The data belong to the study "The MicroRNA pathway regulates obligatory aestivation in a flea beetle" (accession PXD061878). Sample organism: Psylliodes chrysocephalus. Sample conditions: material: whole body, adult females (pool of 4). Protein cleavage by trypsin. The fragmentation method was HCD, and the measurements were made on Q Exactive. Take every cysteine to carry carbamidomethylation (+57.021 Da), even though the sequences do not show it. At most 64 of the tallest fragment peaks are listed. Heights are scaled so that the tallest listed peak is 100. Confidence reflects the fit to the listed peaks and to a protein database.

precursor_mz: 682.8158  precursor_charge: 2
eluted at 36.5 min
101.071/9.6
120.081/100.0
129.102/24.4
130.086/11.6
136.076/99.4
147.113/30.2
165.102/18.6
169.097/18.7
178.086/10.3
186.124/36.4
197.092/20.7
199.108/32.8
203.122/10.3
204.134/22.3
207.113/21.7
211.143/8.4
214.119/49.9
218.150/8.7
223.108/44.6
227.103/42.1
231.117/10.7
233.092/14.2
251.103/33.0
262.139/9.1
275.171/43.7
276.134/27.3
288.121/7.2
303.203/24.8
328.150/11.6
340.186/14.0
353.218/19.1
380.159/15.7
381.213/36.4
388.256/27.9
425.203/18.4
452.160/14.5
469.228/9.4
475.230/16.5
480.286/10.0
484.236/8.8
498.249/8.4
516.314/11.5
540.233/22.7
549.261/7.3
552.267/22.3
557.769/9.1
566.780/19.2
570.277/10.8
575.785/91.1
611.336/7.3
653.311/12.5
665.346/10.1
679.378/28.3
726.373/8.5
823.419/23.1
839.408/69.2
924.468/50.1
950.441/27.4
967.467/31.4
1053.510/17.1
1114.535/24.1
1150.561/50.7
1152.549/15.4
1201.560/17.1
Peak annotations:
147.113  y(1) +K
218.150  y(2) +A
275.171  y(3) +G
388.256  y(4) +I
516.314  y(5) +Q
679.378  y(6) +Y
839.408  y(7) +C
967.467  y(8) +Q
484.236  y(8) 2+
1114.535  y(9) +F
557.769  y(9) 2+
1201.560  y(10) +S
251.103  b(2) +YS
129.102  y(1)-H2O
130.086  y(1)-NH3
950.441  y(8)-NH3
549.261  y(9)-NH3 2+
233.092  b(2)-H2O
380.159  b(3)-H2O
223.108  a(2)
276.134  int. FQ
452.160  int. QCY
101.071  Q immonium
120.081  F immonium
136.076  Y immonium
Proposed peptide: YSFQCYQIGAK 99%
Modified residues: only the fixed ones
Formula: C62H89N15O18S
Monoisotopic mass: 1363.6231 Da
Precursor error: -4.4 ppm
Bonds covered: 10 of 10
Protein match: Pesticidal crystal protein domain-containing protein (PSYICH_LOCUS13153, A0A9P0D2R2)
Protein positions: 4-14
Taxon: Psylliodes chrysocephalus
Measured neutral mass: 1363.617 Da
Stretches of unproven order: none
Probable co-eluting peptide: VNPETGLIDYDK [z=2] - b(2) 214.119, y(2) 262.139, y(3) 425.203, y(4) 540.233, y(5) 653.311, y(7) 823.419, y(8) 924.468, y(9) 1053.510, y(10) 1150.561